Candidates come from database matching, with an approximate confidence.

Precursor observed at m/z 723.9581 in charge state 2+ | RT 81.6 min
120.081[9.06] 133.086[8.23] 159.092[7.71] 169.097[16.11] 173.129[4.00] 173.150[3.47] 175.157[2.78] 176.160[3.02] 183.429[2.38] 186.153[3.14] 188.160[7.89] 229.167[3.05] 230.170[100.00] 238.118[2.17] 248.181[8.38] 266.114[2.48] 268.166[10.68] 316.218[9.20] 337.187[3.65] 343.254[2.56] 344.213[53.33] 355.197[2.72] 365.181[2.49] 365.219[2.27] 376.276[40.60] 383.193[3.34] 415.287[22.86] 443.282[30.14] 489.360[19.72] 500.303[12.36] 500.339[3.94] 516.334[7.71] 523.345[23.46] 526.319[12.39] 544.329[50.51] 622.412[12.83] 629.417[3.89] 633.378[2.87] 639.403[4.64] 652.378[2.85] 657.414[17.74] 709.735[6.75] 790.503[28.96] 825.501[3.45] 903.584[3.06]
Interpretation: [+229.1629]-NVTLPAVFK[+229.1629]
Posterior probability: 0.99
Other candidates: none
Modified residues: a TMT 6/10/11-plex tag on the N-terminus and a TMT 6/10/11-plex tag on K9
Monoisotopic mass: 1445.9012 Da
Precursor mass error: +0.3 ppm
Matched intensity: 79%
Backbone bonds with an ion: 7 of 8
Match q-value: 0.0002
Measured neutral mass: 1445.902 Da
Residues whose order the peaks leave open: P5-A6
Fragment matches:
y1 +K[+229.1629]: 376.276
y2 +F: 523.345
y3 +V: 622.412
y5 +PA: 790.503
y6 +L: 903.584
b1 +[+229.1629]-N: 344.213
b2 +V: 443.282
b3 +T: 544.329
b4 +L: 657.414
b6 +PA: 825.501
b3-H2O: 526.319
b4-H2O: 639.403
a1: 316.218
a2: 415.287
a3: 516.334
a4: 629.417
internal PA: 169.097
internal PAV: 268.166
immonium F: 120.081
intact tag: 230.170

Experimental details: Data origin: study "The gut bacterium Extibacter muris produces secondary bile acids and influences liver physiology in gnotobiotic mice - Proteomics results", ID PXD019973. The sample under study is from Mus musculus. Sample conditions: material: liver. Enzymatic digestion was performed using trypsin. The spectra were recorded on Q Exactive HF.